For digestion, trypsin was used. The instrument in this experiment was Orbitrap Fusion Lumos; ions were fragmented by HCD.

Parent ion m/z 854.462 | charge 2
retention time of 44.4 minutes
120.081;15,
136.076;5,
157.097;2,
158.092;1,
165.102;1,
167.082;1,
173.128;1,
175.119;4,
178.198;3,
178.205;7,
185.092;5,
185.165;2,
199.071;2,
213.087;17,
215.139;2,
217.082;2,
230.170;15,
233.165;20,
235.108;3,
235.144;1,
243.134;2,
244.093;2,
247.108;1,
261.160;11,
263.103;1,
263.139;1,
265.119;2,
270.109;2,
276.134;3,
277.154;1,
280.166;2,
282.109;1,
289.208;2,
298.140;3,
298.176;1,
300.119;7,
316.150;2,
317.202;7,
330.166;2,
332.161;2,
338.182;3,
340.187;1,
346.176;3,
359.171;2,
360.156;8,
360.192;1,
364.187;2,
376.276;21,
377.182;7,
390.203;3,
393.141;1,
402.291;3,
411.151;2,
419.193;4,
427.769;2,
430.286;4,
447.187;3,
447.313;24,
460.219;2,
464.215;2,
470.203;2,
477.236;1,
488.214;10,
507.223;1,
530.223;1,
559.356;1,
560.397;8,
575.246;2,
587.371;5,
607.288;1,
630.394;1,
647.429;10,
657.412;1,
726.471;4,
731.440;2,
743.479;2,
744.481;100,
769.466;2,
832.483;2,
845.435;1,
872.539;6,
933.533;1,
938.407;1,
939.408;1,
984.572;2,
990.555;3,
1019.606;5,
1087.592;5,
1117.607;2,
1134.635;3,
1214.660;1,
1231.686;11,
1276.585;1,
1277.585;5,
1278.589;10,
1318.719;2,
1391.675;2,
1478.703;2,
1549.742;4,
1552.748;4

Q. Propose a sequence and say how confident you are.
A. FLESPDFQPSIAK[TMT6plex]
Conf.: secure, 99%
Lower-ranked matches: -

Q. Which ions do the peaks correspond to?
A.
376.276 → y1 +K[TMT6plex]
447.313 → y2 +A
560.397 → y3 +I
647.429 → y4 +S
744.481 → y5 +P
872.539 → y6 +Q
1019.606 → y7 +F
1134.635 → y8 +D
1231.686 → y9 +P
1318.719 → y10 +S
261.160 → b2 +FL
390.203 → b3 +E
477.236 → b4 +S
430.286 → y2-NH3
726.471 → y5-H2O
427.769 → y6-H2O++
1117.607 → y8-NH3
1214.660 → y9-NH3
233.165 → a2
157.097 → int SP-CO
167.082 → int SP-H2O
185.092 → int SP
199.071 → int ES-H2O
213.087 → int PD
215.139 → int LE-CO
217.082 → int ES
235.108 → int DF-CO
243.134 → int LE
263.103 → int DF
276.134 → int FQ
280.166 → int PSI-H2O
282.109 → int SPD-H2O
298.176 → int PSI
300.119 → int SPD
330.166 → int LES
360.156 → int PDF
447.187 → int SPDF
460.219 → int FQPS
488.214 → int PDFQ
120.081 → immonium F
230.170 → cleaved tag

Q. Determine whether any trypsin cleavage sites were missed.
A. Missed cleavages: none.

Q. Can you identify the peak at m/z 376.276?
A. For m/z 376.276, the assignment is y1: the last residue (K), charge 1+.

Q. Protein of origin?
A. Serine/threonine-protein phosphatase 2A 56 kDa regulatory subunit alpha isoform (Ppp2r5a, Q6PD03), residues 169 to 181.

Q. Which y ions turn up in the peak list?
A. y1, y2, y3, y4, y5, y6, y7, y8, y9 and y10.